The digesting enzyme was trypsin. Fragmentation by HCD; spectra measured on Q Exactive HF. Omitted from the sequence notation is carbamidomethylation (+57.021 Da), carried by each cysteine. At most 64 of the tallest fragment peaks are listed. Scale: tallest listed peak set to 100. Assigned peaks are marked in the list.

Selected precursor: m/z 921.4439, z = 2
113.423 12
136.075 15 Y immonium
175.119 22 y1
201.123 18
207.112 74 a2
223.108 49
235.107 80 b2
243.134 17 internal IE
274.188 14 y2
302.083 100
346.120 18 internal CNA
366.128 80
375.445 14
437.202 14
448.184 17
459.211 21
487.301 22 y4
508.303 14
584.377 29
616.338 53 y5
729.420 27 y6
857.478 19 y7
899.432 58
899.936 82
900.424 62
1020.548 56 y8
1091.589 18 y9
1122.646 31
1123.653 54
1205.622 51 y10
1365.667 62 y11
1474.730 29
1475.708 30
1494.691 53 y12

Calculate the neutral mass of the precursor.
It is 1840.873 Da, since (m/z − 1.00728) × 2 gives that value.

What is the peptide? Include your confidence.
SFIECNAYQIENVVR
Assignment confidence: very strong, 99%

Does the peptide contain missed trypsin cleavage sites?
The peptide contains none.

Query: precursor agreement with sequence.
The calculated m/z comes out at 921.4462, for an error of -2.5 ppm.

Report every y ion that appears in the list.
y1, y2, y4, y5, y6, y7, y8, y9, y10, y11 and y12.

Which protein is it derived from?
ATP-dependent RecD2 DNA helicase (recD2, A0A3Q8CKG8, Liquorilactobacillus hordei), residues 544 to 558.